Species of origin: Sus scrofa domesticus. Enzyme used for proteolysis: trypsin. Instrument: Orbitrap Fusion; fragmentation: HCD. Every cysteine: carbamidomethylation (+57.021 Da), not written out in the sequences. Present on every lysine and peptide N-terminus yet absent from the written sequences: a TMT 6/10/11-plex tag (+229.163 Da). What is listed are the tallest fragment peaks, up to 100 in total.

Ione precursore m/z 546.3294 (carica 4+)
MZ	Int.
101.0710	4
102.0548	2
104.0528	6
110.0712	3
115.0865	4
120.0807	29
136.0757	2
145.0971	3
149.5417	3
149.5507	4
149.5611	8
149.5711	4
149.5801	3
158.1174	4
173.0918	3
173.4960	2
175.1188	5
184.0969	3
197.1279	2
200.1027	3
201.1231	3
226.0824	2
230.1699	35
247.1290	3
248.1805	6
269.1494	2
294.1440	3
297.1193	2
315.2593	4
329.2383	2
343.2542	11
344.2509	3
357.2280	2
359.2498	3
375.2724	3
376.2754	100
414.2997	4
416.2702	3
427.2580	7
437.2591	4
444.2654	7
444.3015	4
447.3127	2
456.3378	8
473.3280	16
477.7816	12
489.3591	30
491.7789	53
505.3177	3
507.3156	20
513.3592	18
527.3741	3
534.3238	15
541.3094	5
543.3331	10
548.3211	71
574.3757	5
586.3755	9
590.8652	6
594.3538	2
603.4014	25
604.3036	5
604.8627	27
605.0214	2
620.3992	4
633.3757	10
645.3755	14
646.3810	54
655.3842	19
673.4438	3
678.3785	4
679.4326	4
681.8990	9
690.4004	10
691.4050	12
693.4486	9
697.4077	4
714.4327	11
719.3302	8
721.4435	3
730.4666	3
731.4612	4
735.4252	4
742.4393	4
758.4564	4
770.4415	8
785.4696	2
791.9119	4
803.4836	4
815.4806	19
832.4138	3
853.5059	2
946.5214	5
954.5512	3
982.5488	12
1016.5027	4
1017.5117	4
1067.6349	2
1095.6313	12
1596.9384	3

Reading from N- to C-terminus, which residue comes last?
K = lysine.

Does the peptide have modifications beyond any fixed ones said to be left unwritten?
No modification to report.

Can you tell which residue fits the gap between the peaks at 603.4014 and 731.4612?
The distance between the peaks is 128.0598, which fits the residue mass of glutamine (Q), 128.0586.

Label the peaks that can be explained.
101.0710	immonium Q
102.0548	immonium E
145.0971	int. TA-CO
173.0918	int. TA
200.1027	int. AQ
230.1699	intact tag
359.2498	y1-NH3
376.2754	y1
427.2580	b5++
489.3591	y2
491.7789	b6++
548.3211	b7++
586.3755	y3-NH3
594.3538	b3-NH3
603.4014	y3
604.8627	b8++
646.3810	b9-H2O++
655.3842	b9++
681.8990	b10-H2O++
714.4327	y4-NH3
731.4612	y4
785.4696	y5-NH3
853.5059	b5
954.5512	a6
982.5488	b6
1067.6349	a7
1095.6313	b7

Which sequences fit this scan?
RPQLEELITAAQNLK, probability 0.99

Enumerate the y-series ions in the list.
y1, y2, y3 and y4.

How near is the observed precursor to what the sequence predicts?
The calculated m/z equals 546.3295; accordingly, the error equals -0.1 ppm.